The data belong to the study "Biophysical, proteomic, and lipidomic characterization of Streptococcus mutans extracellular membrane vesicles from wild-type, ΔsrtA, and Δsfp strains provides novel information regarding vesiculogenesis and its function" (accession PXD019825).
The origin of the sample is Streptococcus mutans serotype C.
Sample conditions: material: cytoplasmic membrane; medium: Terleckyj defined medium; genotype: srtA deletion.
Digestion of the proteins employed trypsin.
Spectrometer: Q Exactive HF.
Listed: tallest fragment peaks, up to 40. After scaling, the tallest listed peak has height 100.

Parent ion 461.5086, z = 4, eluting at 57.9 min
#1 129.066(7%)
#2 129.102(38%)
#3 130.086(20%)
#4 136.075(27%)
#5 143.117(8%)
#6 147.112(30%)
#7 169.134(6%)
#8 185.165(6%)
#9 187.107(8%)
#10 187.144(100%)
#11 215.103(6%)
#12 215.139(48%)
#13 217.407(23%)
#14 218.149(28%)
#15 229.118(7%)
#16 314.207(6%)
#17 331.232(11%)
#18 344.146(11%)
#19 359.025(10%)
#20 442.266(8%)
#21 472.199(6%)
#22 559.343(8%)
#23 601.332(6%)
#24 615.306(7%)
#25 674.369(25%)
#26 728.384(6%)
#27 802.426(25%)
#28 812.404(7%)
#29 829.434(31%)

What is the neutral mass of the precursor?
1842.005 Da, from (m/z − 1.00728) × 4.

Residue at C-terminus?
Lysine, K.

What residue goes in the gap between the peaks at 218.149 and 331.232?
It works out to 113.083, which fits leucine or isoleucine (L/I) (residue mass 113.084).

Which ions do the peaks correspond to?
  147.112 y1 +K
  218.149 y2 +A
  331.232 y3 +I
  559.343 y5 +VE
  674.369 y6 +D
  802.426 y8 +GA
  215.139 b2 +TL
  314.207 b3 +V
  728.384 b7
  829.434 b8 +T
  129.102 y1-H2O
  130.086 y1-NH3
  442.266 y4-H2O
  812.404 b8-NH3
  187.144 a2
  129.066 int(GA)
  187.107 int(DV-CO)
  215.103 int(DV)
  229.118 int(VE)
  344.146 int(DVE)

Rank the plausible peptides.
TLVNGKDTIVGADVEIAK
How sure: 99%

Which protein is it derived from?
Transporter substrate-binding domain-containing protein (IGS65_004050, A0AAX1K4K2), residues 56 to 73.

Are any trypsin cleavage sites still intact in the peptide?
It contains 1, located after K6.

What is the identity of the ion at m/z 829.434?
The peak at m/z 829.434 is assigned to b8, which represents the first 8 residues (TLVNGKDT), charge 1+.

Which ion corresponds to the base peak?
m/z 187.144 is a2: the first 2 residues (TL), charge 1+, minus CO.